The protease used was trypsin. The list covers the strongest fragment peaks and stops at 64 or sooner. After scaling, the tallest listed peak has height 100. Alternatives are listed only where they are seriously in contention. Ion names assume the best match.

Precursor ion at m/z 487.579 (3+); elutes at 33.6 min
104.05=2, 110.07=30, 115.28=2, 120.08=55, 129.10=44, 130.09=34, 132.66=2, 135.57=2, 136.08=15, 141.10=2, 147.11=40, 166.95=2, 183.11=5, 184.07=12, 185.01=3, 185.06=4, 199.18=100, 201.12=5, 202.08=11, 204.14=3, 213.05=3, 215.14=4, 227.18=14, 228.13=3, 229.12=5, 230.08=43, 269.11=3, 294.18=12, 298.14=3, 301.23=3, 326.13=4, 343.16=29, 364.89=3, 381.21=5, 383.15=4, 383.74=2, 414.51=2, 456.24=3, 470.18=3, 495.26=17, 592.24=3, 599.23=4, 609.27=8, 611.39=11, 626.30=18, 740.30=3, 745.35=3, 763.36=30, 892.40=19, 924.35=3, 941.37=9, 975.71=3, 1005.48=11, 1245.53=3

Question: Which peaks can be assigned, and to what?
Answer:
104.05,immonium M
110.07,immonium H
120.08,immonium F
129.10,y1-H2O+
130.09,y1-NH3+
147.11,y1+
184.07,internal NS-H2O
199.18,a2+
201.12,internal DL-CO
202.08,internal NS
227.18,b2+
228.13,internal IN
229.12,internal DL
230.08,internal ND
294.18,y2+
343.16,internal IND
381.21,y3+
383.15,internal HMN
456.24,b4+
470.18,internal HMNS
495.26,y4+
609.27,y5-NH3+
626.30,y5+
745.35,y6-H2O+
763.36,y6+
892.40,y7+
1005.48,y8+

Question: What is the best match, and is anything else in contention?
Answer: IINDLEHMNSFK (0.99)